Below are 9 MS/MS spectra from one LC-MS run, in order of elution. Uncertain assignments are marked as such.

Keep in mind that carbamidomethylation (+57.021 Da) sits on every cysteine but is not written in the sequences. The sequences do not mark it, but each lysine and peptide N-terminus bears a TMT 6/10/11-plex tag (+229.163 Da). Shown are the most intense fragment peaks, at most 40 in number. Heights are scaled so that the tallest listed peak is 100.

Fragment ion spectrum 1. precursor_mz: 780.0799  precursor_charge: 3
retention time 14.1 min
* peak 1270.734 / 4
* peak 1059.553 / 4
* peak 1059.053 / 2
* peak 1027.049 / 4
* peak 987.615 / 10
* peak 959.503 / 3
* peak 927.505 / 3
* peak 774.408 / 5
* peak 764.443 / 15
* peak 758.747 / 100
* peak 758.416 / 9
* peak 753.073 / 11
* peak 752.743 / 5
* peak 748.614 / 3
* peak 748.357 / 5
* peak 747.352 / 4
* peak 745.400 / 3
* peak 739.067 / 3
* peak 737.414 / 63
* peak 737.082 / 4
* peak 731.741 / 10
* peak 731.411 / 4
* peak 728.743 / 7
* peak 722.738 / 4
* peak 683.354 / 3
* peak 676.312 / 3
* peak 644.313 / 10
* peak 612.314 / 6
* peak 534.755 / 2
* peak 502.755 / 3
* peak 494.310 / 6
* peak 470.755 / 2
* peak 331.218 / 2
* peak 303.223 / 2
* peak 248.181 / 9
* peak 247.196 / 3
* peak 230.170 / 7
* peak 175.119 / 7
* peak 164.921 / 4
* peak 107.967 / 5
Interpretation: TM[Oxidation]M[Oxidation]GETRPADSKPGTIR
Conf.: fairly confident
Chemical formula: C91[13C]8H170N26[15N]2O32S2
Precursor error: -0.3 ppm
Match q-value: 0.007
Neutral mass: 2337.218 Da
Explained peaks:
* 175.119 = y1
* 987.615 = y7
* 494.310 = y7^2+
* 1270.734 = y10
* 764.443 = y12^2+
* 331.218 = b1
* 534.755 = b7^2+
* 676.312 = b10^2+
* 747.352 = b5-64
* 303.223 = a1
* 758.747 = precursor-64^3+
* 774.408 = precursor-17^3+
* 230.170 = tag ion

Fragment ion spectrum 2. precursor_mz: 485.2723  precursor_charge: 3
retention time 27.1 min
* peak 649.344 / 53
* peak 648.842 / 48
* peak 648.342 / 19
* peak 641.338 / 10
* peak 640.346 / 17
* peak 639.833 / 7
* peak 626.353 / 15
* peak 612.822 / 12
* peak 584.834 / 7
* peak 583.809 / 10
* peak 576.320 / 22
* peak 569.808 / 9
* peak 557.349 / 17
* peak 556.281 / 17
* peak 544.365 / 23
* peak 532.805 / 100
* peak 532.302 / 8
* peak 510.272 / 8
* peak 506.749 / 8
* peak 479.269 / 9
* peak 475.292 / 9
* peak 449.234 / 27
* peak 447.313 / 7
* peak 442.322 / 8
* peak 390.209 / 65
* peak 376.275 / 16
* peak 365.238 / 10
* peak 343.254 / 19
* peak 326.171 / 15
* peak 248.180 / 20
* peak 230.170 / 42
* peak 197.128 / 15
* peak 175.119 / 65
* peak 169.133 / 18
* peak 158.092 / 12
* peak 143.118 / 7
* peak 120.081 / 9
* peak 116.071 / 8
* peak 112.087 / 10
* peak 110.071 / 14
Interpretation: DDDKSFLR
Conf.: doubtful
Neutral mass: 1452.795 Da
Explained peaks:
* 175.119 = y1
* 510.272 = b5^2+
* 583.809 = b6^2+
* 640.346 = b7^2+
* 158.092 = y1-17
* 479.269 = precursor-18^3+
* 112.087 = imm. R-17
* 120.081 = imm. F
* 230.170 = tag ion

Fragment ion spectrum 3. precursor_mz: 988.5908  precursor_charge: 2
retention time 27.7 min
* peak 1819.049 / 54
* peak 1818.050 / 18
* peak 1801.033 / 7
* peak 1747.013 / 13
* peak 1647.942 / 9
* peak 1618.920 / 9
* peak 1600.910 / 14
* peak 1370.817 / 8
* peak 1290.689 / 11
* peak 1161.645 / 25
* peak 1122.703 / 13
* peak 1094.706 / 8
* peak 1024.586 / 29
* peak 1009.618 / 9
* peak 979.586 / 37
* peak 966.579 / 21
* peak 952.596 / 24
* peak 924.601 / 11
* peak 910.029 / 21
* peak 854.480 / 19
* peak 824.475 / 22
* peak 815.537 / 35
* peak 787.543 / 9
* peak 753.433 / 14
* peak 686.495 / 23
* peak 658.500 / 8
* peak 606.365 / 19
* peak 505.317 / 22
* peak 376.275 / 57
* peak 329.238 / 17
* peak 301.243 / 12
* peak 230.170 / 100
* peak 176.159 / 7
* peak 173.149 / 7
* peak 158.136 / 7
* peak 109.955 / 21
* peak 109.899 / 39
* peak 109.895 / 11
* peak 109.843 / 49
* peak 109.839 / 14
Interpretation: VKEHGLTFTEK
Conf.: confident
Chemical formula: C82[13C]12H153N18[15N]3O24
Precursor error: -2.0 ppm
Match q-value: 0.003
Neutral mass: 1975.167 Da
Explained peaks:
* 376.275 = y1
* 505.317 = y2
* 606.365 = y3
* 753.433 = y4
* 854.480 = y5
* 1024.586 = y7
* 1161.645 = y8
* 1290.689 = y9
* 1647.942 = y10
* 824.475 = y10^2+
* 329.238 = b1
* 686.495 = b2
* 815.537 = b3
* 952.596 = b4
* 1009.618 = b5
* 1122.703 = b6
* 1370.817 = b8
* 1600.910 = b10
* 301.243 = a1
* 658.500 = a2
* 787.543 = a3
* 924.601 = a4
* 1094.706 = a6
* 979.586 = precursor-18^2+
* 230.170 = tag ion

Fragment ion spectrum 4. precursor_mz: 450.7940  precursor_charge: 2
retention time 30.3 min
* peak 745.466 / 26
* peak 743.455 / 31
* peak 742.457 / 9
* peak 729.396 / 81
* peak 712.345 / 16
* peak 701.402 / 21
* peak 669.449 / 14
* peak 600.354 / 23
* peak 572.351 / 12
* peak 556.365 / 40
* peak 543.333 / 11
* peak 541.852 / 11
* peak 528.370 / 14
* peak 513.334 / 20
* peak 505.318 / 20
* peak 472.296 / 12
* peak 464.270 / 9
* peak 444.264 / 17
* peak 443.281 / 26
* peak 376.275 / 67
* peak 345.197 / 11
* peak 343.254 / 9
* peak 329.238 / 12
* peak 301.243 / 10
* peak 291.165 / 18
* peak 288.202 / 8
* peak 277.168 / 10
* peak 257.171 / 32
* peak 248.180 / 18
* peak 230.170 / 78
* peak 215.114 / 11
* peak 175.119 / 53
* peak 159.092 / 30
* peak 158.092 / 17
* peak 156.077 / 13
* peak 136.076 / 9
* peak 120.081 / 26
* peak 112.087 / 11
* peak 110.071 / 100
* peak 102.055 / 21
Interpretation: GVGLIGR
Conf.: tentative
Runners-up: VGGLIGR [doubtful]
Neutral mass: 899.573 Da
Explained peaks, assuming the first:
* 175.119 = y1
* 443.281 = b3
* 556.365 = b4
* 669.449 = b5
* 158.092 = y1-17
* 215.114 = y2-17
* 528.370 = a4
* 112.087 = imm. R-17
* 230.170 = tag ion

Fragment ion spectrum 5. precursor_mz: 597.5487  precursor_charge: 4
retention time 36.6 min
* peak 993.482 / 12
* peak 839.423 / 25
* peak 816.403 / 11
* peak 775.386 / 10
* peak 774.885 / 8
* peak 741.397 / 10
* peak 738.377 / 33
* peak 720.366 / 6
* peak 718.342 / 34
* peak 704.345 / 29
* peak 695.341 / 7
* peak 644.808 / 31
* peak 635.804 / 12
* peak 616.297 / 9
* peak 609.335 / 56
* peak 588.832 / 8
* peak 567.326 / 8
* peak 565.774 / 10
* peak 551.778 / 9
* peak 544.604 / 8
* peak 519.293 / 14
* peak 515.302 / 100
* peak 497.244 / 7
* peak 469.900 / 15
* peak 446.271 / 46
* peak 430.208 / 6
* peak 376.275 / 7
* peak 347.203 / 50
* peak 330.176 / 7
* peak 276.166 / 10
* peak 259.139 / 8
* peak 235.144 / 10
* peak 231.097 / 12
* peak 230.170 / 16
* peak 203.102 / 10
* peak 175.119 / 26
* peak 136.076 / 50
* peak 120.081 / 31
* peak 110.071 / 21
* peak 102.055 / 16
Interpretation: VADPEHDHTGFLTEYVATR
Conf.: confident
Chemical formula: C103[13C]4H160N27[15N]O34
Precursor error: -4.2 ppm
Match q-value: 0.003
Neutral mass: 2386.166 Da
Explained peaks:
* 175.119 = y1
* 276.166 = y2
* 347.203 = y3
* 446.271 = y4
* 609.335 = y5
* 738.377 = y6
* 839.423 = y7
* 515.302 = b3
* 741.397 = b5
* 993.482 = b7
* 497.244 = b7^2+
* 565.774 = b8^2+
* 616.297 = b9^2+
* 644.808 = b10^2+
* 430.208 = b10^3+
* 718.342 = b11^2+
* 774.885 = b12^2+
* 259.139 = y2-17
* 330.176 = y3-17
* 720.366 = y6-18
* 635.804 = b10-18^2+
* 816.403 = b13-18^2+
* 203.102 = int TE-28
* 231.097 = int TE
* 102.055 = imm. E
* 110.071 = imm. H
* 120.081 = imm. F
* 136.076 = imm. Y
* 230.170 = tag ion
* 775.386 = b12^2+ iso1

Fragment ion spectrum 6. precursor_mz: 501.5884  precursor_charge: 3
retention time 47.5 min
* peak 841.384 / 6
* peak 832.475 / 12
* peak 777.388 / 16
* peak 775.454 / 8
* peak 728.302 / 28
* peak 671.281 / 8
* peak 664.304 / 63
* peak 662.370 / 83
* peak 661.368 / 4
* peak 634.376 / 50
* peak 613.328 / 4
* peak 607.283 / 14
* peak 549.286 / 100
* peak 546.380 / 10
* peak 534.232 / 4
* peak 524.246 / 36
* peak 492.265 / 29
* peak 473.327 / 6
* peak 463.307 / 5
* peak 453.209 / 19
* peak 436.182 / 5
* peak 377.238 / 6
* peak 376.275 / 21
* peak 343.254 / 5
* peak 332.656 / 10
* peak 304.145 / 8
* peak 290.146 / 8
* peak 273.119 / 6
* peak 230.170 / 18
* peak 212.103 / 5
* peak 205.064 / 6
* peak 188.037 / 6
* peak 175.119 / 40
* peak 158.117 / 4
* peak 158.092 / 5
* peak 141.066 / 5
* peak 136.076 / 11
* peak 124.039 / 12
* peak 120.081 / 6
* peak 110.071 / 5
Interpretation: FDGILGM[Oxidation]AYDR
Conf.: confident
Chemical formula: C64[13C]4H104N15[15N]O20S
Precursor error: -0.3 ppm
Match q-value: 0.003
Neutral mass: 1501.743 Da
Explained peaks:
* 175.119 = y1
* 290.146 = y2
* 453.209 = y3
* 524.246 = y4
* 671.281 = y5
* 728.302 = y6
* 841.384 = y7
* 377.238 = b1
* 492.265 = b2
* 549.286 = b3
* 662.370 = b4
* 775.454 = b5
* 832.475 = b6
* 158.092 = y1-17
* 273.119 = y2-17
* 436.182 = y3-17
* 607.283 = y5-64
* 664.304 = y6-64
* 777.388 = y7-64
* 634.376 = a4
* 205.064 = int GM[Oxidation]
* 120.081 = imm. F
* 136.076 = imm. Y
* 230.170 = tag ion

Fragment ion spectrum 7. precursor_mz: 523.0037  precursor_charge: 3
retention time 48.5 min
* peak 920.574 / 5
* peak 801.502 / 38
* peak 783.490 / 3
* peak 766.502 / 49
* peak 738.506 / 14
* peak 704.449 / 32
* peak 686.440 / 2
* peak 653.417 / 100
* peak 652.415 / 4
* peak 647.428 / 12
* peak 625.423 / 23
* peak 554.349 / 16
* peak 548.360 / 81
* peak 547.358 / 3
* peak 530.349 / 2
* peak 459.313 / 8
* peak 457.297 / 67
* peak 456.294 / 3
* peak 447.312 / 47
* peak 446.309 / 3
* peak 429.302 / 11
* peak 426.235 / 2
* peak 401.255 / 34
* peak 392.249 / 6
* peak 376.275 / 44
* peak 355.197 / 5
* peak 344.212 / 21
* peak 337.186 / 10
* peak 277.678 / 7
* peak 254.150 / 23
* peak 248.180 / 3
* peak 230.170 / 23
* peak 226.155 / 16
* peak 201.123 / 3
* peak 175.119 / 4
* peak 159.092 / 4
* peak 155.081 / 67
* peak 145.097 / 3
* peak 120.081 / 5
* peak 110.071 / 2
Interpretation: NLPVIPGVTAK
Conf.: confident
Chemical formula: C67[13C]8H129N15[15N]2O18
Precursor error: -1.1 ppm
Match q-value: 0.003
Neutral mass: 1565.989 Da
Explained peaks:
* 376.275 = y1
* 447.312 = y2
* 548.360 = y3
* 647.428 = y4
* 704.449 = y5
* 801.502 = y6
* 401.255 = y6^2+
* 344.212 = b1
* 457.297 = b2
* 554.349 = b3
* 653.417 = b4
* 766.502 = b5
* 920.574 = b7
* 530.349 = y3-18
* 686.440 = y5-18
* 783.490 = y6-18
* 392.249 = y6-18^2+
* 429.302 = a2
* 625.423 = a4
* 738.506 = a5
* 155.081 = int PG
* 201.123 = int VT
* 254.150 = int PGV
* 355.197 = int PGVT
* 426.235 = int PGVTA
* 230.170 = tag ion

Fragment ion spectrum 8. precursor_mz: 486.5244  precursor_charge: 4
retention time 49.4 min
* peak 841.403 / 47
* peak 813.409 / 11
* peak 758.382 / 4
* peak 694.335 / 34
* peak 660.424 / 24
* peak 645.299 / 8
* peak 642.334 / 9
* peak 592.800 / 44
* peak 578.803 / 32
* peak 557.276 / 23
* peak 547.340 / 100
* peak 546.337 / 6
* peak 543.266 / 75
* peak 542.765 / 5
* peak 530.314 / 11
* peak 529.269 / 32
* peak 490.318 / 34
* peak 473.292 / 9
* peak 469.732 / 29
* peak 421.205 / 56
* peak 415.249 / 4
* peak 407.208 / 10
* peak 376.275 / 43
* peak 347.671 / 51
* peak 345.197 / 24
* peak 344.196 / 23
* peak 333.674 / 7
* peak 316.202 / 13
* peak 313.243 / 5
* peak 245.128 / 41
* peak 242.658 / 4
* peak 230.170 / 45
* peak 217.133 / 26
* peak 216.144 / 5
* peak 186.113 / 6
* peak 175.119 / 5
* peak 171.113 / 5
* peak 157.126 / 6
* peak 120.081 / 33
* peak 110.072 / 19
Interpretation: DPDHFPFVVLGNK
Conf.: confident
Chemical formula: C86[13C]8H141N19[15N]2O23
Precursor error: -1.7 ppm
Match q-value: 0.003
Neutral mass: 1942.068 Da
Explained peaks:
* 376.275 = y1
* 490.318 = y2
* 547.340 = y3
* 660.424 = y4
* 345.197 = b1
* 557.276 = b3
* 694.335 = b4
* 347.671 = b4^2+
* 841.403 = b5
* 421.205 = b5^2+
* 469.732 = b6^2+
* 543.266 = b7^2+
* 592.800 = b8^2+
* 642.334 = b9^2+
* 473.292 = y2-17
* 530.314 = y3-17
* 813.409 = a5
* 171.113 = int LG
* 217.133 = int FP-28
* 245.128 = int FP
* 344.196 = int PFV
* 110.072 = imm. H
* 120.081 = imm. F
* 230.170 = tag ion

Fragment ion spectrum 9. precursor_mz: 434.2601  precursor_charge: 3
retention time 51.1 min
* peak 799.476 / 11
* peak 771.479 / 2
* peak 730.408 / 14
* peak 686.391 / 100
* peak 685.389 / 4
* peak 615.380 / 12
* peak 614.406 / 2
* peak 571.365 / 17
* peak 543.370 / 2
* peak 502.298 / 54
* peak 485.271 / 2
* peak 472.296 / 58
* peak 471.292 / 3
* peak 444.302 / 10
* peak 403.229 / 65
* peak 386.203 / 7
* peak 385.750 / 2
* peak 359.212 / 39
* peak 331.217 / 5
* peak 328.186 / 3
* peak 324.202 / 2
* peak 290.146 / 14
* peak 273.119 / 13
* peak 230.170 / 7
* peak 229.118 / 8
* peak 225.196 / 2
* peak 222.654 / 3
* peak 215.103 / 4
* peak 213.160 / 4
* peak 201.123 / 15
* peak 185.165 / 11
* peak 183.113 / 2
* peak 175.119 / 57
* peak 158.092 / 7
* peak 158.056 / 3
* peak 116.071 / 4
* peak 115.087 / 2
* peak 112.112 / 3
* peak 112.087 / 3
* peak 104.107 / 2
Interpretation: EIVDIVLDR
Conf.: confident
Chemical formula: C55[13C]4H102N13[15N]O18
Precursor error: -1.3 ppm
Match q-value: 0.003
Neutral mass: 1299.758 Da
Explained peaks:
* 175.119 = y1
* 290.146 = y2
* 403.229 = y3
* 502.298 = y4
* 615.380 = y5
* 730.408 = y6
* 359.212 = b1
* 472.296 = b2
* 571.365 = b3
* 686.391 = b4
* 799.476 = b5
* 158.092 = y1-17
* 273.119 = y2-17
* 386.203 = y3-17
* 485.271 = y4-17
* 331.217 = a1
* 444.302 = a2
* 543.370 = a3
* 771.479 = a5
* 185.165 = int IV-28
* 201.123 = int DI-28
* 213.160 = int IV
* 215.103 = int VD
* 229.118 = int DI
* 328.186 = int IVD
* 112.087 = imm. R-17
* 230.170 = tag ion

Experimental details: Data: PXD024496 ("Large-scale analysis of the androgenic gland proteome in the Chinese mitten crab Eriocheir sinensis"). The sample analysed here came from Eriocheir sinensis. Sample details: material: androgenic gland. Enzyme: trypsin. Fragment spectra were generated by HCD and measured on Q Exactive HF.